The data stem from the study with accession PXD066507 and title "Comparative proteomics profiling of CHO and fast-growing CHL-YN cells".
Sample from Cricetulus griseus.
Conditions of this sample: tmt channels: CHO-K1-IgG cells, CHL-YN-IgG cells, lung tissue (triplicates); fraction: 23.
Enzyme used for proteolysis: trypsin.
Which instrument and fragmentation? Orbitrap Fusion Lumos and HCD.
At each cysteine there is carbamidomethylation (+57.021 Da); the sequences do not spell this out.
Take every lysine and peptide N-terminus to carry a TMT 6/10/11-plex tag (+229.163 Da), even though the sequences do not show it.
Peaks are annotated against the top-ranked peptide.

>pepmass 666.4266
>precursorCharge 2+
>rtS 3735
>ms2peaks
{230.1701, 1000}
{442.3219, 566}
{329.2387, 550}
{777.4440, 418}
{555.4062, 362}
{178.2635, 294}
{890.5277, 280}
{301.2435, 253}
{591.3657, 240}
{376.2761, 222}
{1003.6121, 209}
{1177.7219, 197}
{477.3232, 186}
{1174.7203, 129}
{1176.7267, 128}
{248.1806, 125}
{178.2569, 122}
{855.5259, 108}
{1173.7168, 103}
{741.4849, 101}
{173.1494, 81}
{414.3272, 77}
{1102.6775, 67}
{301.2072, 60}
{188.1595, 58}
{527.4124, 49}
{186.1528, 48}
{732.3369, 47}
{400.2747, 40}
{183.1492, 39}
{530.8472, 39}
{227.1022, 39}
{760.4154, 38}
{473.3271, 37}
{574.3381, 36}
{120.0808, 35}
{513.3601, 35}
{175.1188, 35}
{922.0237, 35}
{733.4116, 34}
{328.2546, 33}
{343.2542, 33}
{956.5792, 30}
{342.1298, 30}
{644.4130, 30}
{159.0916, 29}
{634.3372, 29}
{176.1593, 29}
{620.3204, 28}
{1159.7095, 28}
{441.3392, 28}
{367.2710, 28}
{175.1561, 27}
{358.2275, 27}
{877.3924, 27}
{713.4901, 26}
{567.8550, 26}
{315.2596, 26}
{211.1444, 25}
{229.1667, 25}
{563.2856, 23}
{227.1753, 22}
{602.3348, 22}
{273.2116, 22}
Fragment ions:
ion	m/z
y1 +K	376.28
y2 +T	477.32
y3 +N	591.37
y4 +W	777.44
y5 +I	890.53
y6 +I	1003.61
b1 +V	329.24
b2 +I	442.32
b3 +I	555.41
b4 +W	741.48
b5 +N	855.53
b6 +T	956.58
y3-NH3	574.34
y4-NH3	760.42
a1	301.24
a2	414.33
a3	527.41
a4	713.49
II internal	227.18
Imm-W	159.09
tag ion	230.17
Ranking: {"VIIWNTK": "99%"}
Elemental formula: C58[13C]8H108N12[15N]2O14; Theoretical neutral mass: 1330.8379 Da; Precursor mass error: +0.6 ppm; Explained intensity: 67%; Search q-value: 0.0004; Measured neutral mass: 1330.839 Da; Order taken from the database: none